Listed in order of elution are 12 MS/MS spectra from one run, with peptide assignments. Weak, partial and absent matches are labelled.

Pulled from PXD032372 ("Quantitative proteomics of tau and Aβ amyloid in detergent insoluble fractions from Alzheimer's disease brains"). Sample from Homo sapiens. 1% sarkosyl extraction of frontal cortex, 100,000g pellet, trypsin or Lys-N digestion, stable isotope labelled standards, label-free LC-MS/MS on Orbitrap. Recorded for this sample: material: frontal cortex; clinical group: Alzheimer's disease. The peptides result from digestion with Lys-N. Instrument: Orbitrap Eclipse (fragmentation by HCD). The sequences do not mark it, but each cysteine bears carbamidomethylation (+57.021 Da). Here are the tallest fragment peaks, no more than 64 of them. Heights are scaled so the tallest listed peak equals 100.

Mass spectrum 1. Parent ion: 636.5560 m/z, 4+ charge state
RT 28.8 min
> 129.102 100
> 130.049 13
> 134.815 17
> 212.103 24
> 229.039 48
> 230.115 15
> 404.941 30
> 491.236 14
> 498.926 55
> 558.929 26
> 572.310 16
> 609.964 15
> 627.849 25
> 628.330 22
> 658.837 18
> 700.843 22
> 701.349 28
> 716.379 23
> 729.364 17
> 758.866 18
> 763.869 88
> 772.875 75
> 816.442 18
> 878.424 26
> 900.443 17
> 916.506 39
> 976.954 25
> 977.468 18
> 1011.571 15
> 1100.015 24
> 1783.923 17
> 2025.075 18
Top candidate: KRANRTEENVSDGSPNAGSVEQTP
Posterior probability: 60%
Close rivals: none found
Matched peaks:
b12++ 700.843
b12++ M+1 701.349
b13++ 729.364
b14-H2O++ 763.869
b14++ 772.875
b16++ 878.424
b19-H2O++ 976.954
b19-NH3++ 977.468
b21++ 1100.015

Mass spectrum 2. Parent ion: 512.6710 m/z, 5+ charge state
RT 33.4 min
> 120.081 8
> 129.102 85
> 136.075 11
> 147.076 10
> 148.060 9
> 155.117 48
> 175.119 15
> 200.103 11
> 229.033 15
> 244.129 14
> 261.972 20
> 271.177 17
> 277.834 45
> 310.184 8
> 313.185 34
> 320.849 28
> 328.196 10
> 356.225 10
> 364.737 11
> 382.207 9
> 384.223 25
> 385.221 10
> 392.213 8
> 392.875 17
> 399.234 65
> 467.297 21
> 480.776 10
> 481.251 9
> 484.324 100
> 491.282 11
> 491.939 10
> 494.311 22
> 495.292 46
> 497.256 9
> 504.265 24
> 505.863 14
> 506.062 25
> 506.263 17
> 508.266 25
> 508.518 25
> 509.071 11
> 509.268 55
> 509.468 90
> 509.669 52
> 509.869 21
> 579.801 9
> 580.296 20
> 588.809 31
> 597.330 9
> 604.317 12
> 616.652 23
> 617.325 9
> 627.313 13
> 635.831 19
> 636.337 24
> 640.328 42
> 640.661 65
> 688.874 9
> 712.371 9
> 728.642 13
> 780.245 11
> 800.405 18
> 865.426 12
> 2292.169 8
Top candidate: KNEREREIQSITDESRGSIRR
Posterior probability: 90%
Close rivals: none found
Matched peaks:
y1 175.119
y7+++ 277.834
y8+++ 320.849
y10+++ 392.875
internal-REI 399.234
y8++ 480.776
p-H2O^5 509.071
p-NH3^5 509.268
p-NH3^5 M+1 509.468
p-NH3^5 M+2 509.669
p-NH3^5 M+3 509.869
y10-H2O++ 579.801
y10-NH3++ 580.296
y10++ 588.809
b10-NH3++ 627.313
b10++ 635.831
y11-H2O++ 636.337
y12++ 688.874
b13++ 800.405

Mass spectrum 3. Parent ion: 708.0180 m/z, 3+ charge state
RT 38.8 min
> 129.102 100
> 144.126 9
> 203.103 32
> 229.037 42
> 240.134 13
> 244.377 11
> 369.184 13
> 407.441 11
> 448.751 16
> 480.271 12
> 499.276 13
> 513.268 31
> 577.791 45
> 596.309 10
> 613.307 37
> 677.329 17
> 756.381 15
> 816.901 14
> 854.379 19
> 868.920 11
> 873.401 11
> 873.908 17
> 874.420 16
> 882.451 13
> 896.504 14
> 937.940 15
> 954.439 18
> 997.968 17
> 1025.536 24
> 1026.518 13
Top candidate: KEQAIGEYEDLRAENQKT
Posterior probability: 90%
Close rivals: none found
Matched peaks:
b2-H2O 240.134
y8++ 480.271
b7 756.381
b14++ 816.901
y15++ 868.920
b15++ 873.908
b16++ 937.940

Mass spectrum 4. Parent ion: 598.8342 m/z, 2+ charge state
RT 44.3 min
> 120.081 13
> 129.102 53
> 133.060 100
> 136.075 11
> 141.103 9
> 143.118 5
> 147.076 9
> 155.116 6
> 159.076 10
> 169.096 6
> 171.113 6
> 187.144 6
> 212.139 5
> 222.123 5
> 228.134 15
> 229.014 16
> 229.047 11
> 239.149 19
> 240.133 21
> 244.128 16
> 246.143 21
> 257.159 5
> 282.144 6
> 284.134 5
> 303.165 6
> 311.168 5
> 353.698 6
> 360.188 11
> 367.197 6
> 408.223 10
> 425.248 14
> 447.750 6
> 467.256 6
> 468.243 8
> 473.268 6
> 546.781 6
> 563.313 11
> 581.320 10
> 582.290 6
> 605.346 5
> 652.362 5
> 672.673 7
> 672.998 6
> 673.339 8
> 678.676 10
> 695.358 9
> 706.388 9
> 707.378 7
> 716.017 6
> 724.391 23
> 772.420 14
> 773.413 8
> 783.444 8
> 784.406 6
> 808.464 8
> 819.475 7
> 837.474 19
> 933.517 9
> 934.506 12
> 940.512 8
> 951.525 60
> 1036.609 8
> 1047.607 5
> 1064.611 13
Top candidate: KQPAPTTIGGLN
Posterior probability: 99%
Close rivals: none found
Matched peaks:
y1 133.060
internal-PA-CO 141.103
internal-IG-CO 143.118
internal-PA 169.096
internal-IG 171.113
y2-H2O 228.134
b2-H2O 239.149
b2-NH3 240.133
y2 246.143
b2 257.159
y3 303.165
b7-H2O++ 353.698
y4 360.188
internal-PAPT 367.197
b4-NH3 408.223
b4 425.248
b9++ 447.750
b10-H2O++ 467.256
internal-PAPTT 468.243
y5 473.268
b6-H2O 605.346
b7-H2O 706.388
b7-NH3 707.378
b7 724.391
y8 772.420
b8-H2O 819.475
b8 837.474
b10-H2O 933.517
b10-NH3 934.506
y10 940.512
b10 951.525
a11 1036.609
b11 1064.611

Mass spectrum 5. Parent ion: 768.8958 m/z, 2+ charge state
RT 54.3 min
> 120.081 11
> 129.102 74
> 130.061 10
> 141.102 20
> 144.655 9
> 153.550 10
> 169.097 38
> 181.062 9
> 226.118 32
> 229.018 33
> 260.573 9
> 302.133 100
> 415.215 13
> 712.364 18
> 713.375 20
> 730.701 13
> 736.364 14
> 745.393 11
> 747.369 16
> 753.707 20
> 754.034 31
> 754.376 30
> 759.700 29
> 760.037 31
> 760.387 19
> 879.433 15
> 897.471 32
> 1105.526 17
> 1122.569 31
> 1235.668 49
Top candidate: KQVVEEPSPQLPAD
Posterior probability: 90%
Close rivals: none found
Matched peaks:
y3 302.133
y4 415.215
b6 713.375
p-NH3++ 760.387
b8 897.471
b10-NH3 1105.526
b10 1122.569
b11 1235.668

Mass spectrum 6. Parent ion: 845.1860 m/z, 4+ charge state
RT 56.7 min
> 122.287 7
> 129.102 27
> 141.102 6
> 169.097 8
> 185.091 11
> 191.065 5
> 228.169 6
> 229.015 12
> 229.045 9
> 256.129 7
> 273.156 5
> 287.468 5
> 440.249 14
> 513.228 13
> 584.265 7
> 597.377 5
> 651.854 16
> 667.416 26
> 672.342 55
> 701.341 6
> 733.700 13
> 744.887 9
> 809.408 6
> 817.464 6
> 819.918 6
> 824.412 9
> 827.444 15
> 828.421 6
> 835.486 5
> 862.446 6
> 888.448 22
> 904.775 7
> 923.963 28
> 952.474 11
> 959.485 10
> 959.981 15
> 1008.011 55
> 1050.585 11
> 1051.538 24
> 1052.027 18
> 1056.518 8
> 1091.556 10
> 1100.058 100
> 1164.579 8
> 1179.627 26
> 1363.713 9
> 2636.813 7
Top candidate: KVPSALAPASQEPSPAASAEADGKLIQDSRRET
Posterior probability: 90%
Close rivals: none found
Matched peaks:
internal-AP-CO 141.102
internal-AP 169.097
internal-PS 185.091
b2 228.169
internal-PSA 256.129
internal-PSALA 440.249
internal-PASQE 513.228
y11++ 651.854
b7 667.416
y19+++ 672.342
y20+++ 701.341
y21+++ 733.700
y13++ 744.887
y14++ 809.408
y16++ 888.448
y17++ 923.963
y18++ 959.485
y18++ M+1 959.981
y19++ 1008.011
b11 1050.585
y20++ 1051.538
y21-NH3++ 1091.556
y21++ 1100.058
y22++ 1164.579
b12 1179.627
b14 1363.713

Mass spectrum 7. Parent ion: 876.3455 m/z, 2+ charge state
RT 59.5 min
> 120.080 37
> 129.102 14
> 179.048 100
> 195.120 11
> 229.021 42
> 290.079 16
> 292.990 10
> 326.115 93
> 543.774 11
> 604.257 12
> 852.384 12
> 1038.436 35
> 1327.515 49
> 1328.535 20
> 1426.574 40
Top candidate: KTSFEDGSGECEVFC
Posterior probability: 90%
Close rivals: none found
Matched peaks:
immonium F 120.080
y1 179.048
internal-EC 290.079
y2 326.115
b10 1038.436
b12 1327.515
b13 1426.574

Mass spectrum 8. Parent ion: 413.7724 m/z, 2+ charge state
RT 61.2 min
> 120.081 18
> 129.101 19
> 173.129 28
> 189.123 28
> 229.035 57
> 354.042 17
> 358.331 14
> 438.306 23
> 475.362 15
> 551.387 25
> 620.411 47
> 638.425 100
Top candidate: KPVLISLG
Posterior probability: 85%
Close rivals: none found
Matched peaks:
y2 189.123
b4 438.306
b5 551.387
b6-H2O 620.411
b6 638.425

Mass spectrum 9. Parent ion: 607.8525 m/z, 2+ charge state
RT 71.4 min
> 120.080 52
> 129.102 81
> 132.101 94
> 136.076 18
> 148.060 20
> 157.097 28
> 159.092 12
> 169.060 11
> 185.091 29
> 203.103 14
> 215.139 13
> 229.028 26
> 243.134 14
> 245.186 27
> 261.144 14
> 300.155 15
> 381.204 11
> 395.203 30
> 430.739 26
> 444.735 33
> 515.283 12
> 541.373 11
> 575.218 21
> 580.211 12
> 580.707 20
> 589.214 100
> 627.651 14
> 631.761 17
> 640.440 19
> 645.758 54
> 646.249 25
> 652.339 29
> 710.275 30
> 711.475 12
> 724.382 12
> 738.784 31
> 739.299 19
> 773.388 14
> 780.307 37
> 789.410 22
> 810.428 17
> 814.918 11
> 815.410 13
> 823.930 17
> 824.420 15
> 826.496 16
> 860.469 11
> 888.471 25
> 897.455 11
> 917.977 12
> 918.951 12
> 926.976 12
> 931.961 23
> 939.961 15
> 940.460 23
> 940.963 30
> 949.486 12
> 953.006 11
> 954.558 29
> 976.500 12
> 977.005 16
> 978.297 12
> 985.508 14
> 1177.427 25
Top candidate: KLVSIVADQLE
Posterior probability: 90%
Close rivals: none found
Matched peaks:
y1 148.060
y2-H2O 243.134
y2 261.144
b5 541.373
b6 640.440
b7 711.475
b8 826.496
b9 954.558

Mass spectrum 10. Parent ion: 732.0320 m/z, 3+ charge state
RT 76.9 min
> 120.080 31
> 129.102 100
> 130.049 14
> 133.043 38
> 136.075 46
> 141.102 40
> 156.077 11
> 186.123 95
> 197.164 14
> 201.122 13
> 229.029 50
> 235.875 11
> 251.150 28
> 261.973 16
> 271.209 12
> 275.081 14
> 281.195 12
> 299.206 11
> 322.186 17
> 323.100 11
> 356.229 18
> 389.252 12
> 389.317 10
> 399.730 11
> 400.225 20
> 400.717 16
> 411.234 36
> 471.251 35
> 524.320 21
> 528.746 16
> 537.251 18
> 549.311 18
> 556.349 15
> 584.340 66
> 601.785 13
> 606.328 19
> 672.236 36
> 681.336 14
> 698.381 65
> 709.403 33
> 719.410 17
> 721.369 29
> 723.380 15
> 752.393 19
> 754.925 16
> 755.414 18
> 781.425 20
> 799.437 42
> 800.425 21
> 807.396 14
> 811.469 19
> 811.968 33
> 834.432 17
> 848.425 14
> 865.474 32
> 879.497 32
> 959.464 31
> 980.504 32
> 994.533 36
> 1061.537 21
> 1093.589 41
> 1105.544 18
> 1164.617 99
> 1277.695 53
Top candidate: KGGIDINTCNQNGLNALHLAA
Posterior probability: 90%
Close rivals: none found
Matched peaks:
immonium C(cam) 133.043
b2 186.123
internal-ALH 322.186
b4 356.229
b8++ 400.225
y4 411.234
b5 471.251
y5 524.320
b10-NH3++ 528.746
b10++ 537.251
a6 556.349
b6 584.340
b7 698.381
y7 709.403
b8-H2O 781.425
b8 799.437
y9 879.497
b9 959.464

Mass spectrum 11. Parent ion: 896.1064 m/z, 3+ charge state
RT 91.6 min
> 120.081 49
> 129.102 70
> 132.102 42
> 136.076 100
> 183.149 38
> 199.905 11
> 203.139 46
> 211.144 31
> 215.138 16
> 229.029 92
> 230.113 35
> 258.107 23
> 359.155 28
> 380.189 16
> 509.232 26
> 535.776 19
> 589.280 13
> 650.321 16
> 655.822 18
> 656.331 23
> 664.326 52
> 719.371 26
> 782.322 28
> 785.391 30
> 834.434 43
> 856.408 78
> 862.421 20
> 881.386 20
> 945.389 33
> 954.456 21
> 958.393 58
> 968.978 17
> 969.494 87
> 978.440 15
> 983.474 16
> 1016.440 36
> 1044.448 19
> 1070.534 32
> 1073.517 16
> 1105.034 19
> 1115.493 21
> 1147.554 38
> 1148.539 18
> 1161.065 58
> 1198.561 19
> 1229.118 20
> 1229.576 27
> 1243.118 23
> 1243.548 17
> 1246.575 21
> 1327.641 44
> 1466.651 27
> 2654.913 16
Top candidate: KQLGDNEAITQEIVGCAHLENYAL
Posterior probability: 90%
Close rivals: none found
Matched peaks:
b2-H2O++ 120.081
y1 132.102
immonium Y 136.076
y2 203.139
internal-IT 215.138
internal-TQ 230.113
internal-QE 258.107
internal-TQE 359.155
internal-HLE 380.189
b10++ 535.776
b12-NH3++ 655.822
b6 656.331
b12++ 664.326
b7 785.391
b8 856.408
b9 969.494
b10 1070.534
b21++ 1161.065
y11-NH3 1229.576
y11 1246.575
b12 1327.641

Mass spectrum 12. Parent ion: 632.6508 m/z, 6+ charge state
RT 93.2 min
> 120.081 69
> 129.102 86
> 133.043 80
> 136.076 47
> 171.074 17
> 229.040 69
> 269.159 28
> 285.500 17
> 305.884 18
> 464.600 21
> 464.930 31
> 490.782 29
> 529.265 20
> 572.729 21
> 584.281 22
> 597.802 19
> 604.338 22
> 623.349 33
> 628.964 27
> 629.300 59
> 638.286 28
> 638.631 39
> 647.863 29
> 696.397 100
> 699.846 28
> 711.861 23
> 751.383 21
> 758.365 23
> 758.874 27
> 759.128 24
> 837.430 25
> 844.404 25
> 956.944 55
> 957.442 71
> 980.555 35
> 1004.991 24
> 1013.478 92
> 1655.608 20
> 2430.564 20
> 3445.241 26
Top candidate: KSKDYEFM[+15.9949]WNPHLGYILTCPSNLGTGLRAGVHI
Posterior probability: 60%
Close rivals: none found
Matched peaks:
immonium F 120.081
immonium C(cam) 133.043
immonium Y 136.076
y2 269.159
y14+++ 464.600
y14+++ M+1 464.930
y10++ 490.782
y12++ 604.338
b15+++ 638.286
y13++ 647.863
y14++ 696.397
b15++ 956.944
b15++ M+1 957.442
y10 980.555
b16++ 1013.478